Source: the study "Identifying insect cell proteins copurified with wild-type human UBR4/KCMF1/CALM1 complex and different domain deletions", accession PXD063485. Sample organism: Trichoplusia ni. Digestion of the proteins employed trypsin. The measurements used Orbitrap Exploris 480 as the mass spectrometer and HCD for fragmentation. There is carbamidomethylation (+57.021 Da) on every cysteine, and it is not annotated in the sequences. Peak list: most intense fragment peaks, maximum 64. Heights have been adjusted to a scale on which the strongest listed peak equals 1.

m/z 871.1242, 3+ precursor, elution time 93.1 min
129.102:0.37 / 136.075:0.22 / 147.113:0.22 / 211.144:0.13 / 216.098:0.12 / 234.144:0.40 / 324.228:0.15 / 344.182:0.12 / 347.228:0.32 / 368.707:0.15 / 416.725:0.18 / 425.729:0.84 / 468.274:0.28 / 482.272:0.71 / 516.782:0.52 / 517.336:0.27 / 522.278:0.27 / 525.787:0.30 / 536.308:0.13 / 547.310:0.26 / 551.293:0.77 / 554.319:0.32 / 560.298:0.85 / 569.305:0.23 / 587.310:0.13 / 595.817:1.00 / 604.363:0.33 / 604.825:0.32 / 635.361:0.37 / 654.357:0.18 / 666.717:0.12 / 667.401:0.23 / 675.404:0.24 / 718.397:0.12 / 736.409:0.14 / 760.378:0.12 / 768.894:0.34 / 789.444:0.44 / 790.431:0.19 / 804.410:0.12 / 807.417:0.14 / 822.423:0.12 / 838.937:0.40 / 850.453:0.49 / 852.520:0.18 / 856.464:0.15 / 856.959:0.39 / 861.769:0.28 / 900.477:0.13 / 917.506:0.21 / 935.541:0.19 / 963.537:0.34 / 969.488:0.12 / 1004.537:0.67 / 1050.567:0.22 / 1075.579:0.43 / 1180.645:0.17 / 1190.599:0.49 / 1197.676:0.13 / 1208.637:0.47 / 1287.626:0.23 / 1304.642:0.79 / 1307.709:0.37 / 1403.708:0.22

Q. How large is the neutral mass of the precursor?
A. Taking the proton mass 1.00728 off the m/z and then multiplying by 3 gives 2610.351 Da.

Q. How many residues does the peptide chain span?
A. Peptide length = 25 residues.

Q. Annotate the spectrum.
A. 595.817: b11-H2O^2, 560.298: b10-H2O^2, 425.729: b7^2, 1304.642: y13, 482.272: b8^2, 1004.537: y10, 516.782: b9-H2O^2, 850.453: b7, 1190.599: y12, 1208.637: b11, 789.444: y8, 1075.579: y11, 234.144: y2, 1307.709: b12, 129.102: y1-H2O, 635.361: b5, 768.894: b14^2, 963.537: b8, 604.363: y6, 347.228: y3, 604.825: b11^2, 525.787: b9^2, 517.336: y5, 522.278: b4, 675.404: y7, 1287.626: y13-NH3, 569.305: b10^2, 147.113: y1, 1050.567: b9, 1403.708: y14, 917.506: y9, 935.541: a8, 416.725: b7-H2O^2, 654.357: b12^2, 1180.645: a11, 368.707: b6^2, 736.409: b6, 900.477: y9-NH3, 760.378: b14-NH3^2, 804.410: b15^2, 216.098: internal TN, 718.397: b6-H2O

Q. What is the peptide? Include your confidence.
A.
1. RDHLLTNLSSAVNDASQNASGLLSK (high)

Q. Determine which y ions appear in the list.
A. y1, y2, y3, y5, y6, y7, y8, y9, y10, y11, y12, y13 and y14.

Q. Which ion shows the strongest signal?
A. It is b11-H2O^2 at m/z 595.817: the first 11 residues (RDHLLTNLSSA), charge 2+ after loss of water.

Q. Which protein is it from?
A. Perilipin-4-like isoform X1 (LOC113502218, A0A7E5WFK9), residues 1084 to 1108.

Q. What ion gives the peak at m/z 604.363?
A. m/z 604.363: y6, the last 6 residues (SGLLSK), charge 1+.